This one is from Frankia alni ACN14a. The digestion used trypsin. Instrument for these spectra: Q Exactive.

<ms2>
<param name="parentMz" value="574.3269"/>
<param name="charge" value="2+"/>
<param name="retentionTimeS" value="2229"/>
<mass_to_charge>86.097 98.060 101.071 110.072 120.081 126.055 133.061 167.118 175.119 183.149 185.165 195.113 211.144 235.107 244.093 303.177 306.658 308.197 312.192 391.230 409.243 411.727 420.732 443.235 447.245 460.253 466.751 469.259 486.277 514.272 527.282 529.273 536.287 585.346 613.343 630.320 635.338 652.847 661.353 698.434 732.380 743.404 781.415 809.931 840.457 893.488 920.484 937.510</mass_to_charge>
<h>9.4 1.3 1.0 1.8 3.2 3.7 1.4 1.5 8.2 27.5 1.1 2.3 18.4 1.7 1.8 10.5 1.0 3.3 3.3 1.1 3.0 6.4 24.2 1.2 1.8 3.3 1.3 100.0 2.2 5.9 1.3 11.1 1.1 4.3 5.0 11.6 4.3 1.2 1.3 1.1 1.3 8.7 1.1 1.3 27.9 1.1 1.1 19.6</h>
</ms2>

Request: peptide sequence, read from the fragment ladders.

The neutral mass is 1146.639 Da for the 2+ precursor at m/z 574.3269.

y ions read from the C-terminal end; the starting point is water plus a proton (19.018):
y1 175.119: +156.101 = R
y2 303.177: +128.058 = Q
y4 529.273: +226.096 = a gap, perhaps E + P
y5 630.320: +101.047 = T
y6 743.404: +113.084 = L/I
y7 840.457: +97.053 = P
y8 937.510: +97.053 = P
Spacing between the final y ion and MH+: 210.14 = a gap, perhaps L/I + P

From the N-terminus, the b series, with one proton (1.007) as its origin:
b2 211.144: +210.137 = a gap, perhaps L/I + P
b3 308.197: +97.053 = P

Combined: <210.137>PPLT<226.096>QR. These steps give only the mass of each gap. L stands for leucine or isoleucine, which have the same mass.

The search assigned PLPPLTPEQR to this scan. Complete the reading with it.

- PL: calculated 210.137, observed 210.137
- PE: calculated 226.095, observed 226.096
Total: 1146.640 Da calculated, 1146.639 Da from the precursor.

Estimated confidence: 0.99
Fragment matches: 175.119 (y1) | 303.177 (y2) | 529.273 (y4) | 630.320 (y5) | 743.404 (y6) | 840.457 (y7) | 420.732 (y7^2) | 937.510 (y8) | 469.259 (y8^2) | 211.144 (b2) | 308.197 (b3) | 306.658 (y5-H2O^2) | 411.727 (y7-H2O^2) | 920.484 (y8-NH3) | 460.253 (y8-H2O^2) | 183.149 (a2) | 167.118 (internal PP-CO) | 195.113 (internal PP) | 312.192 (internal PLT) | 409.243 (internal PPLT) | 635.338 (internal PPLTPE) | 86.097 (immonium L/I) | 101.071 (immonium Q)